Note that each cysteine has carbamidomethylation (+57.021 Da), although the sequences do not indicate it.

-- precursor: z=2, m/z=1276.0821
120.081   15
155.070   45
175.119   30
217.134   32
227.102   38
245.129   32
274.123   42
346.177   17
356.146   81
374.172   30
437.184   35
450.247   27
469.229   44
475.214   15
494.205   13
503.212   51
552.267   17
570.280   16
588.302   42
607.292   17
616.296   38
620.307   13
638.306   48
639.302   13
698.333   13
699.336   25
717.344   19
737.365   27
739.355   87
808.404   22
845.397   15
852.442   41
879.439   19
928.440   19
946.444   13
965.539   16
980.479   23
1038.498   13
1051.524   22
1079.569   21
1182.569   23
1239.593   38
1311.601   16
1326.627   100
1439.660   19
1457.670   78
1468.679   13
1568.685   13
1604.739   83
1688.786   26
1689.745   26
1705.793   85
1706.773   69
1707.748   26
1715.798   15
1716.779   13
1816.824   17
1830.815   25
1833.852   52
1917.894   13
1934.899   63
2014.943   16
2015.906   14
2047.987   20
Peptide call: FPEELTQTFMSCNLITGMFQR as its M+1 isotope
ID confidence: uncertain
Observed mass: 2550.150 Da (M+1 peak)
Annotated peaks: 1326.627 is y11; 739.355 is y6; 1705.793 is y14; 1604.739 is y13; 356.146 is internal-PEE; 1457.670 is y12; 1934.899 is y16; 1833.852 is y15; 503.212 is b4; 638.306 is y5; 469.229 is internal-PEEL; 588.302 is a5; 852.442 is y7; 227.102 is internal-PE; 616.296 is b5; 1239.593 is y10; 437.184 is internal-TGMF; 217.134 is a2; 245.129 is b2; 175.119 is y1; 374.172 is b3; 450.247 is y3; 1688.786 is y14-NH3; 699.336 is b6-H2O; 1079.569 is y9; 2047.987 is y17; 928.440 is b8-H2O; 1439.660 is y12-H2O; 717.344 is b6; 1816.824 is y15-NH3; 346.177 is a3; 570.280 is internal-PEELT; 965.539 is y8; 1311.601 is b11; 120.081 is Imm-F; 845.397 is b7; 620.307 is y10²⁺; 1917.894 is y16-NH3; 698.333 is internal-PEELTQ; 946.444 is b8

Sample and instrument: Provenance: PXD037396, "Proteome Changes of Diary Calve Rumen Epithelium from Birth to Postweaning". The biological source of the sample is Bos taurus. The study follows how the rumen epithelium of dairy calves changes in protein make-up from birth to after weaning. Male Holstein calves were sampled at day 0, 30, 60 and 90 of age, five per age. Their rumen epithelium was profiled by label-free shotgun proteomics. Recorded for this sample: strain: Holstein; material: rumen epithelium. Proteins were cut into peptides with trypsin. These are HCD spectra acquired on Q Exactive HF.